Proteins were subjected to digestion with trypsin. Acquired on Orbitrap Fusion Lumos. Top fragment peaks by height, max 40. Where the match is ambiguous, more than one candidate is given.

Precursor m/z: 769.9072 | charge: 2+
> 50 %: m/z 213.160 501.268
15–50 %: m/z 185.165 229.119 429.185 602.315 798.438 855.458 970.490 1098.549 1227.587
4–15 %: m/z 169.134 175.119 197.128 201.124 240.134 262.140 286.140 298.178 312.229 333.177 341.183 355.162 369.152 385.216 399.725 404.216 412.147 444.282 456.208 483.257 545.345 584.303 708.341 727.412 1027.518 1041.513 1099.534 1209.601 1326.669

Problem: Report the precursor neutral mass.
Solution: 1537.800 Da, from (m/z − 1.00728) × 2.

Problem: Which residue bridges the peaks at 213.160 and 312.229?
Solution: Measured gap 99.069 versus residue mass 99.068: a match to valine (V).

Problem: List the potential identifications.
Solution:
- IVVEGAN(+0.98)GPVTPAADK: 99%

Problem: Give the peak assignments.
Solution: int(PV-CO) = 169.134, a(2) = 185.165, int(PV) = 197.128, int(VT) = 201.124, b(2) = 213.160, int(VE) = 229.119, int(PAA) = 240.134, y(2) = 262.140, int(VEG) = 286.140, int(PVT) = 298.178, b(3) = 312.229, y(3) = 333.177, int(TPAA) = 341.183, int(PAAD) = 355.162, y(8)^2 = 399.725, y(4) = 404.216, y(5)-H2O = 483.257, y(5) = 501.268, y(6)-H2O = 584.303, y(6) = 602.315, y(8) = 798.438, y(9) = 855.458, y(10) = 970.490, y(11) = 1041.513, y(12) = 1098.549, y(13) = 1227.587, y(14) = 1326.669

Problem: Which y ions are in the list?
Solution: y2, y3, y4, y5, y6, y8, y9, y10, y11, y12, y13 and y14.